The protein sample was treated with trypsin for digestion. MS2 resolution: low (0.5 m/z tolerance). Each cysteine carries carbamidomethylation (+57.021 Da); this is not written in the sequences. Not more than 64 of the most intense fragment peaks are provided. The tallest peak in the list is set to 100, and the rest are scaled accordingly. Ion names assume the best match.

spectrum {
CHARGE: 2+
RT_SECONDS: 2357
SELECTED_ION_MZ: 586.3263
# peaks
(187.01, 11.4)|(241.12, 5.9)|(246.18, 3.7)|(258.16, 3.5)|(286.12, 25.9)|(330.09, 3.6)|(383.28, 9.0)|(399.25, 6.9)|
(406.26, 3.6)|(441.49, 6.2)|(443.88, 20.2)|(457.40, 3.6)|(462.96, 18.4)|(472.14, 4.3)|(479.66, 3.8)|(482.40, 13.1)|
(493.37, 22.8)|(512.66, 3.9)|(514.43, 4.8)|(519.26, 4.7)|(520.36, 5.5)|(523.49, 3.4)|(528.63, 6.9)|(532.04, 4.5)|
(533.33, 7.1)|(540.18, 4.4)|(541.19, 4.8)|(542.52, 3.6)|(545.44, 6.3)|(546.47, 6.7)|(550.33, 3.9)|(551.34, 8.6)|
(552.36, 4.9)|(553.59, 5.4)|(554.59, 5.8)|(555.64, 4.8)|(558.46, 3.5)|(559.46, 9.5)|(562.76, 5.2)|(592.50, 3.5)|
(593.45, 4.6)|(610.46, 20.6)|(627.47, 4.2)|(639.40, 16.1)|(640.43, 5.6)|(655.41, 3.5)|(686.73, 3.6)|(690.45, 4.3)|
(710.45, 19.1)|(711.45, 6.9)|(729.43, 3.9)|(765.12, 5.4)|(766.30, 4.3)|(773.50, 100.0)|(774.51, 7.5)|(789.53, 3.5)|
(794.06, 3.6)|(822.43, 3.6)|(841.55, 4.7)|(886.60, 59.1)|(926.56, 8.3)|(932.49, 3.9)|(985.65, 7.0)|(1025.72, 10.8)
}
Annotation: 246.18 is y2; 383.28 is y3; 482.40 is y4; 610.46 is y5; 773.50 is y6; 886.60 is y7; 443.88 is y7^2+; 985.65 is y8; 493.37 is y8^2+; 187.01 is b2; 286.12 is b3; 399.25 is b4; 690.45 is b6; 789.53 is b7; 926.56 is b8; 1025.72 is b9; 593.45 is y5-NH3; 258.16 is a3; 774.51 is y6 isotope
Putative peptide: DAVIYQVHVK (confidence 99%)
Modifications: none
Precursor mass error: -1.4 ppm
Backbone bonds with an ion: 8 of 9
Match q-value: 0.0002
Precursor neutral mass: 1170.638 Da